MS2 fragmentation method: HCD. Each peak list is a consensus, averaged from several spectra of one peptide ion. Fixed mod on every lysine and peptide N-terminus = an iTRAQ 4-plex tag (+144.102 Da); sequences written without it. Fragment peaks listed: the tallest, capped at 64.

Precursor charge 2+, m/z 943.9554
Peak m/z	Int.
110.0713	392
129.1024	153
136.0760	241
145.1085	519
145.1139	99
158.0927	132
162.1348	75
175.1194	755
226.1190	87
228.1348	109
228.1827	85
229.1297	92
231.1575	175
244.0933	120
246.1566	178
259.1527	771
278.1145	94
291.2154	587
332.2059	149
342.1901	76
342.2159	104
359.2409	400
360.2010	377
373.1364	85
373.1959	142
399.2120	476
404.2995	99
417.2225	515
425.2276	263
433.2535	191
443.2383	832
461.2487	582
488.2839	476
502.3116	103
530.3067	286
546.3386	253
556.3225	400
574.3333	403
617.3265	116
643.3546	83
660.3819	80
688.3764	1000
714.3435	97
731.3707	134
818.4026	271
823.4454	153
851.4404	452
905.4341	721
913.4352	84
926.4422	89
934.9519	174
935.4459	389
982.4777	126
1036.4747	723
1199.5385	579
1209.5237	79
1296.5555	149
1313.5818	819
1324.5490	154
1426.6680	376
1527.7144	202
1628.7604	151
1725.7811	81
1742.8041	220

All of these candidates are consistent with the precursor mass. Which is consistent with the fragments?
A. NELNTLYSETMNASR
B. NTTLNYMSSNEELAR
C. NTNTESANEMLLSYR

B

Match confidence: 99%
Fragment assignments: 136.0760 -> imm(Y), 145.1085 -> intact tag, 158.0927 -> y_1-NH3, 175.1194 -> y_1, 228.1348 -> internal LN, 229.1297 -> y_2-NH3, 231.1575 -> a_1, 244.0933 -> internal NE, 246.1566 -> y_2, 259.1527 -> b_1, 278.1145 -> internal NY, 332.2059 -> a_2, 342.1901 -> b_2-H2O, 342.2159 -> y_3-NH3, 359.2409 -> y_3, 360.2010 -> b_2, 373.1364 -> internal NEE, 433.2535 -> a_3, 443.2383 -> b_3-H2O, 461.2487 -> b_3, 488.2839 -> y_4, 546.3386 -> a_4, 556.3225 -> b_4-H2O, 574.3333 -> b_4, 617.3265 -> y_5, 660.3819 -> a_5, 688.3764 -> b_5, 714.3435 -> y_6-NH3, 731.3707 -> y_6, 818.4026 -> y_7, 823.4454 -> a_6, 851.4404 -> b_6, 905.4341 -> y_8, 934.9519 -> precursor-H2O++, 935.4459 -> precursor-NH3++, 982.4777 -> b_7, 1036.4747 -> y_9, 1199.5385 -> y_10, 1296.5555 -> y_11-NH3, 1313.5818 -> y_11, 1426.6680 -> y_12, 1527.7144 -> y_13, 1628.7604 -> y_14